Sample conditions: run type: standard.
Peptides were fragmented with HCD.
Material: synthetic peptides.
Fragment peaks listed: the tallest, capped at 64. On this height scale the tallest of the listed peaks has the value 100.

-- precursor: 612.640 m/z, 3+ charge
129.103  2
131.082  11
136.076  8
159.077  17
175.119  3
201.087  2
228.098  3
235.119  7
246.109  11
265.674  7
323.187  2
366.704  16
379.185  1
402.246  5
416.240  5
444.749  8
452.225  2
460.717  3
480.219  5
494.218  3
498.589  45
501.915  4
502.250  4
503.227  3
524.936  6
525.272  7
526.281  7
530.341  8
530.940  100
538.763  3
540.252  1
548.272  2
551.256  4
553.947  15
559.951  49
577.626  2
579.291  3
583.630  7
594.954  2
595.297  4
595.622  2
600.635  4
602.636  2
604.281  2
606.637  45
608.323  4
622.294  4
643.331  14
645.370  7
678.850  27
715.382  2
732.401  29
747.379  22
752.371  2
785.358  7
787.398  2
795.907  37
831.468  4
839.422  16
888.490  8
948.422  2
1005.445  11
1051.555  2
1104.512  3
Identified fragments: y1 = 175.12 | y3 = 402.25 | y4 = 530.34 | y4²⁺ = 265.67 | y5 = 645.37 | y5²⁺ = 323.19 | y6 = 732.40 | y6²⁺ = 366.70 | y7 = 831.47 | y7²⁺ = 416.24 | y8 = 888.49 | y8²⁺ = 444.75 | y9 = 1051.56 | y9²⁺ = 526.28 | y11²⁺ = 643.33 | y12²⁺ = 678.85 | y13²⁺ = 747.38 | y14²⁺ = 795.91 | y14³⁺ = 530.94 | y15²⁺ = 839.42 | y15³⁺ = 559.95 | y16³⁺ = 583.63 | b2 = 159.08 | b3 = 246.11 | b5 = 480.22 | b6 = 551.26 | b7 = 622.29 | b8 = 785.36 | b9 = 948.42 | b10 = 1005.45 | b10²⁺ = 503.23 | b11 = 1104.51 | y14-NH3²⁺ = 787.40 | b3-H2O = 228.10 | b7-H2O = 604.28 | b10-H2O²⁺ = 494.22 | a2 = 131.08 | a5 = 452.23 | precursor-H2O³⁺ = 606.64 | int. PH = 235.12 | Imm-Y = 136.08
Best candidate: SASPHAAYYGVSDKNLR [near certain, 99%]
Modified residues: none
Molecular formula: C80H122N24O26
Calculated mass: 1834.8962 Da
Explained intensity: 81%
Bonds covered: 15 of 16
Neutral mass: 1834.898 Da